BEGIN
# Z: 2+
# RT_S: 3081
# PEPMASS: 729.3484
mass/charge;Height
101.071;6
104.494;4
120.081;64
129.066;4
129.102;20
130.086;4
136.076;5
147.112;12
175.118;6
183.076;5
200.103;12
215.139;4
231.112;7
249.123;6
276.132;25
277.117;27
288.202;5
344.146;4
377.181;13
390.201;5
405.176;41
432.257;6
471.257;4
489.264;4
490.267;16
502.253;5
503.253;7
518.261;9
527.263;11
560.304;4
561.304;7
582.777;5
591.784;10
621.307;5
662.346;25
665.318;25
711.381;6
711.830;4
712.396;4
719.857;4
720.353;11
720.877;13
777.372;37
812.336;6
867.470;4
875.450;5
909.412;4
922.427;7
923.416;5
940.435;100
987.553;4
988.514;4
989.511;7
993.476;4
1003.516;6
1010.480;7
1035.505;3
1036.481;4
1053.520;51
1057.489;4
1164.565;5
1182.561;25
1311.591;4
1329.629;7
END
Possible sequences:
- GAFEIYDTEREK (prob. 0.99)
Chemical formula: C64H96N16O23 | Theoretical neutral mass: 1456.6834 Da | Precursor mass error: -0.8 ppm | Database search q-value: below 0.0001 | Order taken from the database: G1-A2, R10-E11
Matched peaks:
a2 101.071
Imm-F 120.081
b2 129.066
y1-H2O 129.102
y1-NH3 130.086
Imm-Y 136.076
y1 147.112
internal FE-CO 249.123
b3 276.132
internal FE 277.117
a4 377.181
internal FEI 390.201
b4 405.176
y3 432.257
a5 490.267
b5 518.261
y8^2 527.263
y4 561.304
y5 662.346
y10^2 665.318
y6 777.372
y7-H2O 922.427
y7-NH3 923.416
y7 940.435
y8-H2O 1035.505
y8 1053.520
b11 1311.591
y10 1329.629

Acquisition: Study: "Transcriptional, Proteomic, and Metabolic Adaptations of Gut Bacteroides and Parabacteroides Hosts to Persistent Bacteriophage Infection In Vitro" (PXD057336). The protease here was trypsin. Peptides were fragmented with HCD and the spectra were recorded on Orbitrap Exploris 480.